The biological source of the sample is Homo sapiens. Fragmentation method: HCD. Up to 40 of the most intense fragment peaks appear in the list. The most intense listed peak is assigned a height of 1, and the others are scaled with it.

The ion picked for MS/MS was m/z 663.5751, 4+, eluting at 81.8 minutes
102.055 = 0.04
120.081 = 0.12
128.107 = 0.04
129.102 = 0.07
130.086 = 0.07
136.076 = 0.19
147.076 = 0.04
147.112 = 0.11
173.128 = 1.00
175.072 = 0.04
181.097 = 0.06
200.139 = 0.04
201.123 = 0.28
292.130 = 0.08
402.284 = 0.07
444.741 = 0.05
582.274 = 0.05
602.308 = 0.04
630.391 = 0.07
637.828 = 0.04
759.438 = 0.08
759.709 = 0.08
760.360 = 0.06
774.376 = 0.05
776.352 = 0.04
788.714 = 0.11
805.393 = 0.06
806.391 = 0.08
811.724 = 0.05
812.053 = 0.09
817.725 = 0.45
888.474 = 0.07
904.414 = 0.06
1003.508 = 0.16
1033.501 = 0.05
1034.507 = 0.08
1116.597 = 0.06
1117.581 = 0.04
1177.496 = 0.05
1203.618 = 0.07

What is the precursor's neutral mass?
2650.271 Da, obtained as 4 × (m/z − 1.00728).

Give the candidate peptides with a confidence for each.
1. SLSSGSSRDVQGTDASLDEELDRVK, confident, 99%

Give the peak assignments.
{"y1": 147.112, "y3": 402.284, "y5": 630.391, "y6": 759.438, "y7": 888.474, "y7++": 444.741, "y8": 1003.508, "y9": 1116.597, "y10": 1203.618, "y10++": 602.308, "y11++": 637.828, "y14++": 774.376, "y21+++": 759.709, "y22+++": 788.714, "y23+++": 817.725, "b2": 201.123, "y1-H2O": 129.102, "y1-NH3": 130.086, "a2": 173.128, "int SS-CO": 147.076, "int SS": 175.072, "imm E": 102.055}